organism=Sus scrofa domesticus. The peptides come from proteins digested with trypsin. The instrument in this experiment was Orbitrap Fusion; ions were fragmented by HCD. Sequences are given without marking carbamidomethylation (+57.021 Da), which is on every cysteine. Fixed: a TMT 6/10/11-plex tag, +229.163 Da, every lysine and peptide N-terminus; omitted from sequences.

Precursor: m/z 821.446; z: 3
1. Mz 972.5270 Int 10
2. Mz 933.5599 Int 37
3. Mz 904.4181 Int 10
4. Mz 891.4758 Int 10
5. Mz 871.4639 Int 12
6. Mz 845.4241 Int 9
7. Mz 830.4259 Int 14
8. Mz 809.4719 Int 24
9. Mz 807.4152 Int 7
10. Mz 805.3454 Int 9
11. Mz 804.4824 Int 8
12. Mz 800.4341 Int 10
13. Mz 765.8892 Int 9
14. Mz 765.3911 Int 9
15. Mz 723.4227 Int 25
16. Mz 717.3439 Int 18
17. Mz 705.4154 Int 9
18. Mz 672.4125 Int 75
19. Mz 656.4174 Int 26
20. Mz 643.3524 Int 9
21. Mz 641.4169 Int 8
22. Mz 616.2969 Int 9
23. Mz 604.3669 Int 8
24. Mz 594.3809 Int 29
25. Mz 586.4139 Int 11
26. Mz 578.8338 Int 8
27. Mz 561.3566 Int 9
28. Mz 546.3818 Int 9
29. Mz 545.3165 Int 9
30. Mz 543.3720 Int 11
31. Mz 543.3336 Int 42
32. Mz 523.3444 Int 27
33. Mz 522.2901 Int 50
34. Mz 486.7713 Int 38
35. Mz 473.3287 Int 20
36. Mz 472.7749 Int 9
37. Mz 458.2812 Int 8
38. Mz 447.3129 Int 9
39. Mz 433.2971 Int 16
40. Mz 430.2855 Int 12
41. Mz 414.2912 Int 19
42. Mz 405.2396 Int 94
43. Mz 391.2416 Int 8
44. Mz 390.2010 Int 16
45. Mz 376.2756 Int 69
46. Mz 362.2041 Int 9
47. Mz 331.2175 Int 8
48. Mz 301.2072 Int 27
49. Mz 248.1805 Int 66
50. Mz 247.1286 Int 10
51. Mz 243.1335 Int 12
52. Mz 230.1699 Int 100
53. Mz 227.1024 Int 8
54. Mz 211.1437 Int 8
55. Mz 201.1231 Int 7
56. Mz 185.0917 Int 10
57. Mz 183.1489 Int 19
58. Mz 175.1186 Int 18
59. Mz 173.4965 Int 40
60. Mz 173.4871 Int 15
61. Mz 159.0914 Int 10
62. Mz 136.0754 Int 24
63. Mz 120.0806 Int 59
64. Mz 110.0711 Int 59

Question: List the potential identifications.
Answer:
1. TVLEHYALEEDPLEAFK (secure)

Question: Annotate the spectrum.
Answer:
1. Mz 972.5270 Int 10 b6
2. Mz 933.5599 Int 37 y6
3. Mz 904.4181 Int 10 unassigned
4. Mz 891.4758 Int 10 unassigned
5. Mz 871.4639 Int 12 unassigned
6. Mz 845.4241 Int 9 unassigned
7. Mz 830.4259 Int 14 unassigned
8. Mz 809.4719 Int 24 b5
9. Mz 807.4152 Int 7 unassigned
10. Mz 805.3454 Int 9 unassigned
11. Mz 804.4824 Int 8 unassigned
12. Mz 800.4341 Int 10 unassigned
13. Mz 765.8892 Int 9 b11(2+) M+1
14. Mz 765.3911 Int 9 b11(2+)
15. Mz 723.4227 Int 25 y4
16. Mz 717.3439 Int 18 unassigned
17. Mz 705.4154 Int 9 y4-H2O
18. Mz 672.4125 Int 75 b4
19. Mz 656.4174 Int 26 unassigned
20. Mz 643.3524 Int 9 b9(2+)
21. Mz 641.4169 Int 8 unassigned
22. Mz 616.2969 Int 9 unassigned
23. Mz 604.3669 Int 8 unassigned
24. Mz 594.3809 Int 29 y3
25. Mz 586.4139 Int 11 unassigned
26. Mz 578.8338 Int 8 b8(2+)
27. Mz 561.3566 Int 9 unassigned
28. Mz 546.3818 Int 9 unassigned
29. Mz 545.3165 Int 9 unassigned
30. Mz 543.3720 Int 11 b3
31. Mz 543.3336 Int 42 unassigned
32. Mz 523.3444 Int 27 y2
33. Mz 522.2901 Int 50 b7(2+)
34. Mz 486.7713 Int 38 b6(2+)
35. Mz 473.3287 Int 20 unassigned
36. Mz 472.7749 Int 9 unassigned
37. Mz 458.2812 Int 8 y6-H2O(2+)
38. Mz 447.3129 Int 9 unassigned
39. Mz 433.2971 Int 16 unassigned
40. Mz 430.2855 Int 12 b2
41. Mz 414.2912 Int 19 unassigned
42. Mz 405.2396 Int 94 b5(2+)
43. Mz 391.2416 Int 8 unassigned
44. Mz 390.2010 Int 16 unassigned
45. Mz 376.2756 Int 69 y1
46. Mz 362.2041 Int 9 unassigned
47. Mz 331.2175 Int 8 b1
48. Mz 301.2072 Int 27 unassigned
49. Mz 248.1805 Int 66 unassigned
50. Mz 247.1286 Int 10 unassigned
51. Mz 243.1335 Int 12 internal LE
52. Mz 230.1699 Int 100 whole tag
53. Mz 227.1024 Int 8 unassigned
54. Mz 211.1437 Int 8 internal PL
55. Mz 201.1231 Int 7 unassigned
56. Mz 185.0917 Int 10 unassigned
57. Mz 183.1489 Int 19 internal PL-CO
58. Mz 175.1186 Int 18 unassigned
59. Mz 173.4965 Int 40 unassigned
60. Mz 173.4871 Int 15 unassigned
61. Mz 159.0914 Int 10 unassigned
62. Mz 136.0754 Int 24 Imm-Y
63. Mz 120.0806 Int 59 Imm-F
64. Mz 110.0711 Int 59 Imm-H